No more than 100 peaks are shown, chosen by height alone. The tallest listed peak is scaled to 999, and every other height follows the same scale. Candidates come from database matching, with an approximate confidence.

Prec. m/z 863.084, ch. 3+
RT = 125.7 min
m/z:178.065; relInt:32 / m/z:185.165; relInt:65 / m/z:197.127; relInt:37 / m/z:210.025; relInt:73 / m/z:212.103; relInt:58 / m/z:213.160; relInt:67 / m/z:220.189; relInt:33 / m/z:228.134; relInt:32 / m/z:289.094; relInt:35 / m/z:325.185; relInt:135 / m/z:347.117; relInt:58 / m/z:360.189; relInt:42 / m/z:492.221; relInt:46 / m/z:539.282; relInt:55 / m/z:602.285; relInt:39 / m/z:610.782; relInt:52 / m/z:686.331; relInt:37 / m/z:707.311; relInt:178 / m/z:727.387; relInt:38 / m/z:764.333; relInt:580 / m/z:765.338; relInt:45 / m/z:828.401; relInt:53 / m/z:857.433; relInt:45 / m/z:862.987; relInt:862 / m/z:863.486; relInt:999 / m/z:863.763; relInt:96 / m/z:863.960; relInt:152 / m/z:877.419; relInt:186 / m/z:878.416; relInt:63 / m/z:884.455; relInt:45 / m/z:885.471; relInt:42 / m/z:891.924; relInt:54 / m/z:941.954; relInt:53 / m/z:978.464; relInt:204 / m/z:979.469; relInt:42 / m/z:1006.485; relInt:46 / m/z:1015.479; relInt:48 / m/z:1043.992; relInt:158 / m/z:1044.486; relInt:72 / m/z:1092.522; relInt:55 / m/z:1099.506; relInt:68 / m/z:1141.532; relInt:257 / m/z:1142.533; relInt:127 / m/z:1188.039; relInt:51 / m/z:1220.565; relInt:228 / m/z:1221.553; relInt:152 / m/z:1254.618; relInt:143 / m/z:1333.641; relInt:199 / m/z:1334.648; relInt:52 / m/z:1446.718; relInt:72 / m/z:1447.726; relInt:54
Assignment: FRELSQQDSEILYTLGSQMADR
Posterior probability: 90%
Modifications: none | Molecular formula: C110H175N31O39S | Monoisotopic mass: 2586.2384 Da | Intensity explained: 39% | Backbone bonds with an ion: 8 of 21 | Protein's organism: Pseudomonas aeruginosa | Neutral mass: 2586.230 Da
Assignments:
| m/z | ion |
|---|---|
| 764.333 | y7 |
| 1141.532 | y10 |
| 1220.565 | b10 |
| 978.464 | y9 |
| 1333.641 | b11 |
| 877.419 | y8 |
| 707.311 | y6 |
| 1254.618 | y11 |
| 1142.533 | y10 iso1 |
| 1446.718 | b12 |
| 878.416 | y8 iso1 |
| 1447.726 | b12 iso1 |
| 610.782 | b10 2+ |
| 1334.648 | b11 iso1 |
| 492.221 | y4 |
| 765.338 | y7 iso1 |
| 979.469 | y9 iso1 |

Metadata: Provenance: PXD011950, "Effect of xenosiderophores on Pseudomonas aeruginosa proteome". The origin of the sample is Pseudomonas aeruginosa PAO1. Conditions of this sample: strain: PAO1; material: cell lysate; medium: iron-starvation medium. The peptides result from digestion with trypsin. MS used: Q Exactive.